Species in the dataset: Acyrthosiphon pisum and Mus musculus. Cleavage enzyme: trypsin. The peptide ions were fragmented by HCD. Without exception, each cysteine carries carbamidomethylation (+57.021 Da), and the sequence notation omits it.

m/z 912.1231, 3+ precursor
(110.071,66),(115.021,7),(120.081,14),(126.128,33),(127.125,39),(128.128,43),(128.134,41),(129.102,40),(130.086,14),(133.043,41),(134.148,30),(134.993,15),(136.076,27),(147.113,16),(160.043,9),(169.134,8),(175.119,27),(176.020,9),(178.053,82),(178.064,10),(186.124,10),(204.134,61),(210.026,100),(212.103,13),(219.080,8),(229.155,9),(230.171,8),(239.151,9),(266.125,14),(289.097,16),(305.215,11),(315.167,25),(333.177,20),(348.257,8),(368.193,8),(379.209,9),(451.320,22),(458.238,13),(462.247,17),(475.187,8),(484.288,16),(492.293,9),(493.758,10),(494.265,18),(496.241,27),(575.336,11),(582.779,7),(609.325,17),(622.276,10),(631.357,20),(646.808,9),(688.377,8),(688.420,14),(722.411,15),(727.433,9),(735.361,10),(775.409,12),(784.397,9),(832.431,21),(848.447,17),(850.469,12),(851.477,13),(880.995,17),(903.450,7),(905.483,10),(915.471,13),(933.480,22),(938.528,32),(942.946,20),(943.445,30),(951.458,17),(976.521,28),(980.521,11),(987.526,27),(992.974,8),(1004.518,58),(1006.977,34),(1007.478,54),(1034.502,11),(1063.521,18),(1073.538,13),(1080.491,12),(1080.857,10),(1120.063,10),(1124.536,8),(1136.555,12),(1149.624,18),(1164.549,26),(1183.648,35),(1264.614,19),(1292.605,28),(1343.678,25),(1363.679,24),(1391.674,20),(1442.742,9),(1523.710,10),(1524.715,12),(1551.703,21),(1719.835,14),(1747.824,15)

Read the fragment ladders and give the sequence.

The precursor appears at m/z 912.1231 with charge 3+; its neutral mass is 2733.347 Da.

Reading from the C-terminal end, the y series starts at water plus a proton (19.018):
y1 147.113: +128.095 = K
y2 204.134: +57.021 = G
y3 333.177: +129.043 = E
y4 496.241: +163.064 = Y
y5 609.325: +113.084 = L/I
y6 722.411: +113.086 = L/I
y7 850.469: +128.058 = Q
y8 987.526: +137.057 = H
y10 1183.648: +196.122 = a gap (could be P + V, in either order)
y11 1343.678: +160.030 = C(+57.02)
y12 1442.742: +99.064 = V
From the last y ion to the intact peptide (MH+): 1291.61 = an unresolved gap

The b-ion series, read from the N-terminus, with a start of 1.007 (one proton):
b ion 484.288: +483.281 = an unresolved gap
b ion 631.357: +147.069 = F
b ion 688.377: +57.020 = G
b ion 775.409: +87.032 = S
b ion 832.431: +57.022 = G
b ion 933.480: +101.049 = T
b ion 1004.518: +71.038 = A
b ion 1164.549: +160.031 = C(+57.02)
b ion 1292.605: +128.056 = Q
b ion 1391.674: +99.069 = V
b ion 1551.703: +160.029 = C(+57.02)
b ion 1747.824: +196.121 = a gap (could be P + V, in either order)

The steps fix [483.281]FGSGTACQVC[196.121]HQLLYEGK, where a mass stands for residues that they leave open. Any L could be I.

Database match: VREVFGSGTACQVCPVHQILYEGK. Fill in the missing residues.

483.281: VREV, 483.281 by calculation
196.121: PV, 196.121 by calculation
Total: 2733.337 Da calculated, 2733.347 Da from the precursor.

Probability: 99%
What each peak is:
m/z 110.07: immonium H
m/z 120.08: b2-17^2
m/z 129.10: y1-18
m/z 130.09: y1-17
m/z 133.04: immonium C(cam)
m/z 136.08: immonium Y
m/z 147.11: y1
m/z 186.12: y2-18
m/z 204.13: y2
m/z 239.15: b2-17
m/z 266.13: internal HQ
m/z 289.10: internal CQ
m/z 315.17: y3-18
m/z 333.18: y3
m/z 368.19: b3-17
m/z 379.21: internal HQI
m/z 458.24: b9-18^2
m/z 462.25: internal PVHQ
m/z 484.29: b4
m/z 492.29: internal HQIL
m/z 493.76: b10-18^2
m/z 494.27: y8^2
m/z 496.24: y4
m/z 582.78: b11^2
m/z 609.33: y5
m/z 631.36: b5
m/z 646.81: b12^2
m/z 688.38: b6
m/z 688.42: internal PVHQIL
m/z 722.41: y6
m/z 775.41: b7
m/z 832.43: b8
m/z 850.47: y7
m/z 851.48: y7 iso1
m/z 905.48: a9
m/z 915.47: b9-18
m/z 933.48: b9
m/z 942.95: b17^2
m/z 943.45: y16-17^2
m/z 976.52: a10
m/z 987.53: y8
m/z 1004.52: b10
m/z 1006.98: b18^2
m/z 1007.48: b18^2 iso1
m/z 1063.52: b19^2
m/z 1120.06: b20^2
m/z 1136.56: a11
m/z 1164.55: b11
m/z 1183.65: y10
m/z 1264.61: a12
m/z 1292.61: b12
m/z 1343.68: y11
m/z 1363.68: a13
m/z 1391.67: b13
m/z 1442.74: y12
m/z 1523.71: a14
m/z 1524.72: a14 iso1
m/z 1551.70: b14
m/z 1719.84: a16
m/z 1747.82: b16